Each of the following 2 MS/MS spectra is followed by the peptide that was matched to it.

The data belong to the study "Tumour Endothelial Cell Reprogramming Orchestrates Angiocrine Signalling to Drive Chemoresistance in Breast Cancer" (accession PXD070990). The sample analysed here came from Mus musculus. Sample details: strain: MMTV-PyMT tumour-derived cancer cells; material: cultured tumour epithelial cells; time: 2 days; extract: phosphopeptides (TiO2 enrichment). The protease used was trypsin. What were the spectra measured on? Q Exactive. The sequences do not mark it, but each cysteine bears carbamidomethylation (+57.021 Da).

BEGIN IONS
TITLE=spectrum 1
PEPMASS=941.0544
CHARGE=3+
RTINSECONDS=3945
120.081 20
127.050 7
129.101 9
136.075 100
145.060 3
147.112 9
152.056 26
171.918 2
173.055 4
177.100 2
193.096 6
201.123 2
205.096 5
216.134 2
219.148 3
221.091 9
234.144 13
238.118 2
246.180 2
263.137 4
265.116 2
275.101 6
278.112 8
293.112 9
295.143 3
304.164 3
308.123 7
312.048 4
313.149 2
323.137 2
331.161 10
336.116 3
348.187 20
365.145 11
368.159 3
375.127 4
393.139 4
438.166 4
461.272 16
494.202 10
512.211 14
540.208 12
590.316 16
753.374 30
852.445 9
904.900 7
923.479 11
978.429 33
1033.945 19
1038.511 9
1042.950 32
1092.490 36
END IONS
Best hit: NGYGFVEFEDS(+79.97)RDADDAVYELNSK picked at isotope +1
Estimated confidence: 0.85
Not ruled out: N(+0.98)GY(+79.97)GFVEFEDSRDADDAVYELNSK, probability 0.05
Matched intensity: 75%
Neutral mass: 2820.141 Da (M+1 peak)
Explained peaks, taking the likeliest candidate:
y_1 147.112
y_2 234.144
y_3 348.187
y_4 461.272
y_5 590.316
y_6 753.374
y_7 852.445
y_8 923.479
y_9 1038.511
y_1-H2O 129.101
y_2-H2O 216.134
y_3-NH3 331.161
y_16-H3PO4²⁺ 904.900
y_17-H3PO4²⁺ 978.429
y_18-H3PO4²⁺ 1042.950
y_19-H3PO4²⁺ 1092.490
b_4-NH3 375.127
GF-CO internal 177.100
GY-CO internal 193.096
GF internal 205.096
GY internal 221.091
VY internal 263.137
YE-CO internal 265.116
YE-H2O internal 275.101
GYG internal 278.112
YE internal 293.112
GFV internal 304.164
YGF internal 368.159
immonium F 120.081
immonium Y 136.075

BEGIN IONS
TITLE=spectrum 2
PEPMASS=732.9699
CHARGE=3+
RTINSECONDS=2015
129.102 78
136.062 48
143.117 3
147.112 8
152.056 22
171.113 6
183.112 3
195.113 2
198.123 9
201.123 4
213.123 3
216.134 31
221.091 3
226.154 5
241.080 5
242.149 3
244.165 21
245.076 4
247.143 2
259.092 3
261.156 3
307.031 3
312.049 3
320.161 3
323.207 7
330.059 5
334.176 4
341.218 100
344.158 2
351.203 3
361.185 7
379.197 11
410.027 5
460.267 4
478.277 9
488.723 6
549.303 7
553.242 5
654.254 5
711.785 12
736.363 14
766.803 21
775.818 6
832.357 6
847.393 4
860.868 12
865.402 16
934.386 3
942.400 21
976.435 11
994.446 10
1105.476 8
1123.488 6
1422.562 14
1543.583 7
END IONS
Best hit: SKYGLQDS(+79.97)DEEEEEHPPK
Estimated confidence: 0.99
Not ruled out: none close
Matched intensity: 77%
Neutral mass: 2195.888 Da
Explained peaks:
y_1 147.112
y_2 244.165
y_3 341.218
y_3²⁺ 171.113
y_4 478.277
y_6 736.363
y_7 865.402
y_8 994.446
y_9 1123.488
b_2 216.134
b_3 379.197
b_5 549.303
y_1-H2O 129.102
y_2-H2O 226.154
y_3-H2O 323.207
y_4-H2O 460.267
y_7-H2O 847.393
y_12-H3PO4 1422.562
y_12-H3PO4²⁺ 711.785
y_13-H3PO4²⁺ 775.818
y_14-H3PO4²⁺ 832.357
y_15-H3PO4²⁺ 860.868
y_16-H3PO4²⁺ 942.400
b_2-H2O 198.123
b_3-H2O 361.185
b_9-H3PO4 976.435
b_9-H3PO4²⁺ 488.723
b_10-H3PO4 1105.476
b_10-H3PO4²⁺ 553.242
a_3 351.203
PP internal 195.113
YG internal 221.091
EE-H2O internal 241.080
LQ internal 242.149
DE internal 245.076
EE internal 259.092
YGL internal 334.176